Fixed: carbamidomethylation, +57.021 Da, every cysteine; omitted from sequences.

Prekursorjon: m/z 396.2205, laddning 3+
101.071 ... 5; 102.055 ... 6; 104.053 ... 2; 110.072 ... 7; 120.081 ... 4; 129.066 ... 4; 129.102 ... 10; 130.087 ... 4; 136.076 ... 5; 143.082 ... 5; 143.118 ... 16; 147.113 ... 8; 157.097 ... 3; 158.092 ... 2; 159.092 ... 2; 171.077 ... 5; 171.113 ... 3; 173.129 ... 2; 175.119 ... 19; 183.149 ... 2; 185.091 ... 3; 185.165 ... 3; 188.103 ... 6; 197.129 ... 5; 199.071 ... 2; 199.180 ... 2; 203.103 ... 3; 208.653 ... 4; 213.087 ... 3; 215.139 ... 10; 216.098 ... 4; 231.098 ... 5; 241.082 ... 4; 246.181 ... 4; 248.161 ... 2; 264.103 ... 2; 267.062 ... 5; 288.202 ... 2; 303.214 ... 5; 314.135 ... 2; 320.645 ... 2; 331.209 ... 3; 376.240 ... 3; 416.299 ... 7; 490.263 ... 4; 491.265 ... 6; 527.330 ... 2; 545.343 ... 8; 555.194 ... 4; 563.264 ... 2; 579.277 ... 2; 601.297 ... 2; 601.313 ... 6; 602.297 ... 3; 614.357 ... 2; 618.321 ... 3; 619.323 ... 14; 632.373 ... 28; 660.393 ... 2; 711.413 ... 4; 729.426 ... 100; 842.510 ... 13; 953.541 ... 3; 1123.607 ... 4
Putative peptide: NTELPSEIKR
Confidence in the match: 0.99
Molecular formula: C50H87N15O18
Theoretical neutral mass: 1185.6354 Da
Precursor mass error: +3.6 ppm
Intensity explained: 56%
Bond coverage: 8 of 9
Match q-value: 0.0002
Residues whose order the peaks leave open: N1-T2
Ion assignments: 102.06 immonium E, 157.10 int. PS-CO, 158.09 y1-NH3, 175.12 y1, 185.09 int. PS, 188.10 a2, 199.07 b2-NH3, 203.10 int. TE-CO, 208.65 y3++, 213.09 int. TE-H2O, 216.10 b2, 231.10 int. TE, 303.21 y2, 314.14 int. PSE, 416.30 y3, 527.33 y4-H2O, 545.34 y4, 614.36 y5-H2O, 632.37 y5, 711.41 y6-H2O, 729.43 y6, 842.51 y7, 953.54 y8-H2O

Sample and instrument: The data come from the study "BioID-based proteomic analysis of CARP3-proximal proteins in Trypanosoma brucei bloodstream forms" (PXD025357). The sample was sourced from Trypanosoma brucei. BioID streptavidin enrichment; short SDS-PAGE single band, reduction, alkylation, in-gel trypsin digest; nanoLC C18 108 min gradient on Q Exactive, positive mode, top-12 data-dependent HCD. Peptides were generated by digestion with trypsin. Run on Q Exactive. The software merged each recognised isotope cluster into one peak at charge 1.